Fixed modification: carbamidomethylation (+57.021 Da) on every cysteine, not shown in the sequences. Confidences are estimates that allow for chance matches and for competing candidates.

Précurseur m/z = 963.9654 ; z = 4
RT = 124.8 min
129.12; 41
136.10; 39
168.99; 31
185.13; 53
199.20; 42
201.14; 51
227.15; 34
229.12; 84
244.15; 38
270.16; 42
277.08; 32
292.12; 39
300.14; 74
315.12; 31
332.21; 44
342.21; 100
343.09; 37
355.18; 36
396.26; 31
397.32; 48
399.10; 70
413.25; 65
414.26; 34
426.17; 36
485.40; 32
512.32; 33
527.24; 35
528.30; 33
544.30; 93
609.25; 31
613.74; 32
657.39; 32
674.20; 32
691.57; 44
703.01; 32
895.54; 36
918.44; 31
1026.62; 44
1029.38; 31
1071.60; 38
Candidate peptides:
* IDIAVEGADAFFPEIDRDVFQVDYTMTHLPDGQK	probable, 90%
Molecular formula: C173H258N42O56S; Calculated mass: 3851.8353 Da; Mass error: -0.7 ppm; Intensity explained: 40%; Stretches of unproven order: I1-D2, G7-T25, T27-H28, P30-D31, G32-K34
Fragment ions:
  129.12 y1-H2O
  136.10 imm(Y)
  201.14 a2
  229.12 b2
  332.21 y3
  342.21 b3
  413.25 b4
  512.32 b5
  544.30 y5
  657.39 y6
  895.54 y8
  1026.62 y9
  1071.60 y28^3

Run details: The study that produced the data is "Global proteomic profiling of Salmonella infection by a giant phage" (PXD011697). This sample is of Salmonella phage SPN3US origin. Sample conditions: material: cells; medium: M9CA medium with glucose. Enzyme used for proteolysis: trypsin. Instrument of acquisition: Orbitrap Fusion Lumos. Fragments were measured at unit resolution, so match them within 0.5 m/z.